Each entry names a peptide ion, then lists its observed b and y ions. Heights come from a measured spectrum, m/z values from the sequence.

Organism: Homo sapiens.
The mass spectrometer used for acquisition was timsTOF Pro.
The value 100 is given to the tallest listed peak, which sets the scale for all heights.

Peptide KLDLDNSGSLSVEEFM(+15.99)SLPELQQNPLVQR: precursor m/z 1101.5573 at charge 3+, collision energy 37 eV
BEGIN PEAKS
• 402.2459;51.2% (y3)
• 470.2973;27.8% (b4)
• 491.7751;5.6% (y8 2+)
• 515.3300;58.0% (y4)
• 612.3828;22.8% (y5)
• 661.3647;100.0% (y11 2+)
• 717.9068;70.4% (y12 2+)
• 726.4257;75.3% (y6)
• 854.4843;29.6% (y7)
• 930.4527;17.9% (b9)
• 934.9327;51.9% (b17 2+)
• 982.5428;21.6% (y8)
• 991.4748;34.0% (b18 2+)
• 1043.5367;42.6% (b10)
• 1095.6270;37.0% (y9)
• 1130.5675;34.0% (b11)
• 1321.7223;27.8% (y11)
• 1564.7765;42.0% (b28 2+)
END PEAKS

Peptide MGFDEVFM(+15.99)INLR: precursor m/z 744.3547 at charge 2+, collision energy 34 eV
BEGIN PEAKS
• 402.2459;100.0% (y3)
• 451.1646;38.0% (b4)
• 662.3654;29.4% (y5)
• 679.2756;62.0% (b6)
• 809.4338;52.1% (y6)
• 908.5023;35.6% (y7)
• 973.3794;36.8% (b8)
• 1037.5448;40.5% (y8)
• 1086.4635;44.8% (b9)
• 1152.5718;30.7% (y9)
END PEAKS

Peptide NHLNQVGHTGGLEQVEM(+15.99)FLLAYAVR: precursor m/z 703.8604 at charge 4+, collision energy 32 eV
BEGIN PEAKS
• 345.2245;48.8% (y3)
• 365.1932;46.2% (b3)
• 508.2878;27.9% (y4)
• 558.2707;55.8% (b11 2+)
• 579.3250;47.1% (y5)
• 607.2947;48.3% (b5)
• 614.8127;100.0% (b12 2+)
• 679.3340;35.8% (b13 2+)
• 692.4090;25.0% (y6)
• 743.3633;64.2% (b14 2+)
• 792.8975;45.4% (b15 2+)
• 792.9081;51.7% (y13 2+)
• 805.4930;3.8% (y7)
• 857.4188;38.7% (b16 2+)
• 930.9365;38.7% (b17 2+)
• 952.5615;31.2% (y8)
• 1001.4911;26.2% (b9)
• 1004.4707;66.7% (b18 2+)
• 1099.5969;24.2% (y9)
• 1228.6182;5.8% (b12)
END PEAKS

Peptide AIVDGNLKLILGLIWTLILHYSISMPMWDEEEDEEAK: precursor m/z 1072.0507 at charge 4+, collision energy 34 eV
BEGIN PEAKS
• 218.1499;90.9% (y2)
• 476.2351;14.8% (y4)
• 591.2620;62.7% (y5)
• 660.9161;54.2% (b13 2+)
• 683.3723;56.3% (b7)
• 717.4581;100.0% (b14 2+)
• 720.3046;38.0% (y6)
• 754.2983;98.6% (y12 2+)
• 849.3472;33.1% (y7)
• 917.5637;48.6% (b17 2+)
• 978.3898;26.0% (y8)
• 1093.4167;43.0% (y9)
• 1324.2830;24.6% (b24 2+)
• 1507.5894;33.8% (y12)
END PEAKS

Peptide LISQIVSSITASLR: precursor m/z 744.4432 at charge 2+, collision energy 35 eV
BEGIN PEAKS
• 227.1754;37.3% (b2)
• 314.2074;27.7% (b3)
• 375.2350;20.7% (y3)
• 442.2660;85.7% (b4)
• 446.2722;48.2% (y4)
• 547.3198;54.9% (y5)
• 555.3501;34.2% (b5)
• 654.4185;28.9% (b6)
• 660.4039;42.8% (y6)
• 741.4505;27.4% (b7)
• 747.4359;28.0% (y7)
• 834.4680;100.0% (y8)
• 933.5364;19.0% (y9)
• 1046.6205;12.0% (y10)
• 1113.6514;25.5% (b11)
• 1174.6790;16.8% (y11)
• 1200.6835;5.6% (b12)
• 1261.7111;23.0% (y12)
END PEAKS

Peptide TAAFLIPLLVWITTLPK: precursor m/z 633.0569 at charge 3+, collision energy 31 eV
BEGIN PEAKS
• 391.1976;80.7% (b4)
• 429.7578;100.0% (y7 2+)
• 458.2973;60.7% (y4)
• 504.2816;37.2% (b5)
• 559.3450;78.6% (y5)
• 617.3657;41.4% (b6)
• 672.4291;60.7% (y6)
• 714.4185;31.0% (b7)
• 827.5026;25.5% (b8)
• 858.5084;37.9% (y7)
• 940.5866;32.4% (b9)
• 957.5768;29.7% (y8)
• 1183.7449;53.1% (y10)
END PEAKS

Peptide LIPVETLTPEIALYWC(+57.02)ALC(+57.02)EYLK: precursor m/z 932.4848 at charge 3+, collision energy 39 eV
BEGIN PEAKS
• 324.2282;33.3% (b3)
• 423.2602;49.7% (y3)
• 552.3028;100.0% (y4)
• 621.7859;55.2% (y9 2+)
• 653.3868;46.7% (b6)
• 712.3334;54.0% (y5)
• 825.4175;28.5% (y6)
• 867.5186;38.8% (b8)
• 896.4546;50.9% (y7)
• 964.9679;71.5% (y15 2+)
• 1056.4852;5.5% (y8)
• 1093.6140;24.2% (b10)
• 1187.0789;32.1% (y19 2+)
• 1242.5646;12.7% (y9)
• 1277.7351;17.0% (b12)
• 1285.1395;13.3% (y21 2+)
• 1390.8192;13.9% (b13)
• 1405.6279;22.4% (y10)
END PEAKS